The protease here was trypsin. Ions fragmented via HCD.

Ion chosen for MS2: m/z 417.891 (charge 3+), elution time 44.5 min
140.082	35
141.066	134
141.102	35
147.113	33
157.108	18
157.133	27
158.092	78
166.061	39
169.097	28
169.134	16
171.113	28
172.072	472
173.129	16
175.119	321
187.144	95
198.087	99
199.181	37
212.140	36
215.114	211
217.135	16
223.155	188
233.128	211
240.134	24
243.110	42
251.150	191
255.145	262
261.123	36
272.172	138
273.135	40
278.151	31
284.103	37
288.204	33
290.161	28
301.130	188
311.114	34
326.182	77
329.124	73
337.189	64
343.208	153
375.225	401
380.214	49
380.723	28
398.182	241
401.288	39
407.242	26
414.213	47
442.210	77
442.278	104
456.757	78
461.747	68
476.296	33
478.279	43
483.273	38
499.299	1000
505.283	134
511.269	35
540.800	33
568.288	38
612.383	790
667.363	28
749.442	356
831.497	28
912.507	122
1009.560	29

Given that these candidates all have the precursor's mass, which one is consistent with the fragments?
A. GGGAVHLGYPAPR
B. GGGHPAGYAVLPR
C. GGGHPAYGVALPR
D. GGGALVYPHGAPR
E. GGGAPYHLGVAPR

E, that is, GGGAPYHLGVAPR. Ion types: b and y; matched: 8 for A, 4 for B, 5 for C, 8 for D and 15 for E.

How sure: very strong
Fragment ions:
y5	499.299
y6	612.383
b3	172.072
y7 2+	375.225
y7	749.442
y1	175.119
y2-NH3	255.145
int(PYH)	398.182
a4	215.114
int(PY-CO)	233.128
int(HL)	251.150
int(YH)	301.130
int(HL-CO)	223.155
y3	343.208
y2	272.172
y9 2+	505.283
y8	912.507
y4	442.278
y8 2+	456.757
y1-NH3	158.092
y3-NH3	326.182
int(YHL)	414.213
b4	243.110
int(YH-CO)	273.135
int(PYHLG)	568.288
int(PY)	261.123
int(AP-CO)	141.102
int(PYHL)	511.269
y10 2+	540.800
y9	1009.560
int(AP)	169.097
int(LG)	171.113
int(HLGV)	407.242
y1-H2O	157.108